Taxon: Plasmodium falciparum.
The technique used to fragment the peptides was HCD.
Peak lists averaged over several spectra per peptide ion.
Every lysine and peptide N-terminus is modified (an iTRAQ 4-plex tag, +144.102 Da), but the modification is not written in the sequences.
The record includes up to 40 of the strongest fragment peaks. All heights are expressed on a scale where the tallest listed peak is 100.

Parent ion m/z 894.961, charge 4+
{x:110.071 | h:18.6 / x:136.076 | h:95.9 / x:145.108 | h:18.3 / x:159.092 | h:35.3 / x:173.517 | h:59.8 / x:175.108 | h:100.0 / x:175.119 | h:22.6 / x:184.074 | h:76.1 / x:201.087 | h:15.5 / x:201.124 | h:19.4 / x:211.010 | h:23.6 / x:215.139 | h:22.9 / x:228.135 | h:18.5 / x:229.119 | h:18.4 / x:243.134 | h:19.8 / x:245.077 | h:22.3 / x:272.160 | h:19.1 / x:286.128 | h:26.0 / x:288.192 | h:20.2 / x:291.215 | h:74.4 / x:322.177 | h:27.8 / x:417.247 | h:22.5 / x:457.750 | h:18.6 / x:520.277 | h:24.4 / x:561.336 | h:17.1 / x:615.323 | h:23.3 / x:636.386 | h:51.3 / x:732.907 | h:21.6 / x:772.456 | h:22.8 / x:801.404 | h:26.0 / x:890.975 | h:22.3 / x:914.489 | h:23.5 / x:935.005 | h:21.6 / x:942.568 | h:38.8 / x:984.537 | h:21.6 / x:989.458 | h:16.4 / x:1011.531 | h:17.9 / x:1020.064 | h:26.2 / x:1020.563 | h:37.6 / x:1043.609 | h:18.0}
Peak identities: {"175.119": "y1 +R", "417.247": "y3 +LE", "772.456": "y6 +EIL", "942.568": "y8 +GI", "1043.609": "y9 +T", "615.323": "b4", "801.404": "b5 +W", "914.489": "b6 +I", "228.135": "internal-IGG", "272.160": "internal-LTG", "159.092": "immonium W", "145.108": "cleaved tag"}
Interpretation: DLQNWISSIGGM[+15.9949]VSSQELAEDLTGIEILLER - 0.90
Modifications: oxidation on M12
Molecular formula: C152[13C]3H254N39[15N]O54S